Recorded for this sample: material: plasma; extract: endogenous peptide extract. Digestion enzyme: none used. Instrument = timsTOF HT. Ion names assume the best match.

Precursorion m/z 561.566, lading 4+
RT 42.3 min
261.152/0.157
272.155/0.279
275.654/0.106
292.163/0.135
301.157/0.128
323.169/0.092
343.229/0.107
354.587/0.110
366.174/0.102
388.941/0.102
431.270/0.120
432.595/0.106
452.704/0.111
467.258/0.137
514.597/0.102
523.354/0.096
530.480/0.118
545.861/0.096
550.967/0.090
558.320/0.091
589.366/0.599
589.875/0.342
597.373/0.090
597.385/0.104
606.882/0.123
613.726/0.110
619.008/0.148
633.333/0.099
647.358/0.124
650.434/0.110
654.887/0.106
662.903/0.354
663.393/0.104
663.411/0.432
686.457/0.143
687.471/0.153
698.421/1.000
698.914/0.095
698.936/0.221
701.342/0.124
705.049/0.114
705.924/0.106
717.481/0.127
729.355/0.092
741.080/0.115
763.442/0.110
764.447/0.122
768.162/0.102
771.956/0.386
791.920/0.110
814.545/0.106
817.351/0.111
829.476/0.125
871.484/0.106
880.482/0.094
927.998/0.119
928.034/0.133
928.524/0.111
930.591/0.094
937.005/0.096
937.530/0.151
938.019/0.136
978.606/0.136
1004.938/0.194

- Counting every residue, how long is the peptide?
  It has 20 residues.

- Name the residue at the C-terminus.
  That is asparagine (N).

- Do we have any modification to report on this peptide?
  No reportable modification.

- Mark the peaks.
  261.152 y2 +KN
686.457 y6
814.545 y7 +K
545.861 y9^2+ +LY
589.366 y10^2+ +S
662.903 y11^2+ +F
698.421 y12^2+ +A
771.956 y13^2+ +F
829.476 y14^2+ +D
937.005 y16^2+ +NT
701.342 b7
763.442 y13-17^2+
871.484 y15-17^2+
927.998 y16-18^2+
467.258 b5-18
663.411 y11^2+ isotope

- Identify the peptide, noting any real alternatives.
  #1 LASVNTDFAFSLYKKLALKN [very strong]